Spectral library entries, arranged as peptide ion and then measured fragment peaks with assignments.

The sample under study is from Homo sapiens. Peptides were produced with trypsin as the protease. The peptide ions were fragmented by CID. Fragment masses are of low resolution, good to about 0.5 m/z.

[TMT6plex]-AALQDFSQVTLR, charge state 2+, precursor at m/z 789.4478
230.15 : 1526
231.06 : 573
263.08 : 475
264.12 : 411
279.16 : 537
301.20 : 1903 b1
302.20 : 984
303.20 : 385
328.19 : 288
329.21 : 3716
330.21 : 2908
331.19 : 1223
360.10 : 1293
361.12 : 2128
362.15 : 1490
372.19 : 941 b2
376.20 : 435
400.27 : 596
401.36 : 1036
402.26 : 476
428.29 : 6899
429.26 : 10000
430.24 : 6680
460.13 : 360
461.18 : 370
485.24 : 833 b3
526.23 : 324
527.25 : 446
613.17 : 752 b4
658.37 : 375
676.29 : 475
690.18 : 762
698.39 : 285
728.30 : 3508 b5
729.39 : 454 b5 13C
730.73 : 956
745.27 : 305
756.27 : 283
758.10 : 282
759.34 : 708
761.28 : 514
767.12 : 457
768.12 : 698
771.45 : 2301
774.49 : 569
777.84 : 499
780.59 : 1646 prec-H2O++
850.29 : 3201 y7
851.38 : 826 y7 13C
875.32 : 536 b6
962.45 : 340 b7
965.41 : 653 y8
1044.44 : 3625
1090.49 : 559 b8
1093.38 : 697 y9
1189.57 : 454
1206.84 : 807 y10
1277.73 : 975 y11
1348.65 : 314
1419.74 : 414
1420.73 : 698
1421.71 : 419
1422.71 : 700
1423.78 : 347
ID confidence: 99%

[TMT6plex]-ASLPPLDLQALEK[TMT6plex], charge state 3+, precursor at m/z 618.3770
230.10 : 433
242.14 : 657
313.18 : 717
314.27 : 338
348.59 : 328
376.22 : 9561 y1
377.25 : 3025 y1 13C
400.64 : 387
409.46 : 571
423.19 : 1177
424.18 : 417
453.90 : 421
462.52 : 2649 b7++
472.97 : 375
487.23 : 1190 y2-H2O
488.18 : 460
501.27 : 4961 b3
502.21 : 2230 b3 13C
502.98 : 406
504.62 : 680
505.24 : 9565 y2
506.23 : 3838 y2 13C
507.10 : 422
518.92 : 5605 b8++
523.33 : 362 y7++
536.15 : 367
554.99 : 445
562.15 : 499
569.15 : 432
574.08 : 878
583.27 : 2113 b9++
586.48 : 385
587.67 : 365
591.37 : 366
596.34 : 339
597.23 : 349
598.82 : 412
600.22 : 1066 y3-H2O
601.18 : 1234
602.26 : 434
603.29 : 480
606.67 : 407
609.78 : 3801
664.14 : 822
665.21 : 869
671.35 : 759 y4-H2O
675.29 : 10000 b11++
689.30 : 2708 y4
690.31 : 1779
735.27 : 712
739.69 : 4307 b12++
743.73 : 398
808.41 : 795 b6
809.31 : 531 b6 13C
817.23 : 384
818.23 : 536
826.37 : 475
923.35 : 1656 b7
924.36 : 2234
925.37 : 336
977.43 : 422
978.29 : 626
1036.40 : 361
1037.46 : 994
ID confidence: 99%

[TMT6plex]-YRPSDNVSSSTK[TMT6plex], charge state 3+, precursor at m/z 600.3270
230.21 : 781
275.30 : 254
376.20 : 1802 y1
388.85 : 1576
415.88 : 323
424.84 : 10000 b5++
433.44 : 371
473.35 : 999
477.27 : 1652 y2
478.21 : 265 y2 13C
481.88 : 2837 b6++
507.29 : 282
517.44 : 2922
531.25 : 1429 b7++ or b2-H2O
532.18 : 1110
546.34 : 358 y3-H2O
548.83 : 583
550.34 : 243
556.35 : 292
557.83 : 270
559.53 : 332
560.26 : 340
561.22 : 753
564.34 : 2217 y3
565.81 : 1179 b8-H2O++
567.17 : 269
568.35 : 1122 y9-H2O++
574.87 : 2417 b8++
578.59 : 574
580.29 : 270
582.28 : 1122
583.34 : 433
584.40 : 668
585.71 : 889
588.42 : 1688
590.17 : 775
591.38 : 1262
594.37 : 1848 prec-H2O+++
609.38 : 471
618.61 : 721
633.16 : 278
651.34 : 2683 y4
652.71 : 972 b10-H2O++
661.90 : 619 b10++
694.60 : 276
703.51 : 494
712.46 : 450 b11++
720.20 : 259
721.45 : 720
738.36 : 3901 y5
739.37 : 626 y5 13C
785.47 : 917
812.52 : 569
813.81 : 844
821.35 : 5112
822.76 : 4988
831.27 : 352
837.32 : 545
848.25 : 450
945.29 : 628
951.43 : 2527 y7
952.54 : 841 y7 13C
962.31 : 275
1061.42 : 265 b7
ID confidence: 99%

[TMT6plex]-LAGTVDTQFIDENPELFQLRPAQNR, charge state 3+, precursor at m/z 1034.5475
414.31 : 754 b2
572.27 : 922 b4
585.31 : 1887 y5
586.33 : 551 y5 13C
622.18 : 2086
671.29 : 650 b5
726.38 : 615
735.28 : 643
783.20 : 672
783.93 : 557
786.10 : 4949 b6
787.33 : 1667
792.19 : 2607 y13++
834.47 : 940
846.38 : 1027
847.81 : 2406
856.71 : 10000 y14++
874.91 : 898
880.37 : 3748
881.44 : 1221
905.25 : 889
923.29 : 917
940.67 : 758
962.14 : 551
965.31 : 552
976.67 : 1892
1009.42 : 843
1012.22 : 1841
1015.42 : 1022 b8
1016.47 : 730 b8 13C
1017.28 : 1090
1020.30 : 736
1023.09 : 808
1047.49 : 825
1090.31 : 720
1112.06 : 717
1113.14 : 774
1150.24 : 828
1159.07 : 6616 y19++
1216.49 : 598
1223.37 : 962
1259.67 : 1396
1315.67 : 550
1336.55 : 631
1345.09 : 1190 y23++
1345.73 : 786
1354.60 : 573 y11-NH3
1380.59 : 2734 y24++
1381.31 : 672
1390.73 : 2440 b11
1391.67 : 1937 b11 13C
1392.51 : 814
1437.37 : 840
1451.71 : 823 y12-NH3
1452.71 : 627 y12-NH3 13C
1465.07 : 2234
1473.27 : 2629
1474.27 : 1328
1475.05 : 838
1516.79 : 723
1519.79 : 612 b12
1520.80 : 807
1633.77 : 684 b13
1634.81 : 593 b13 13C
ID confidence: 99%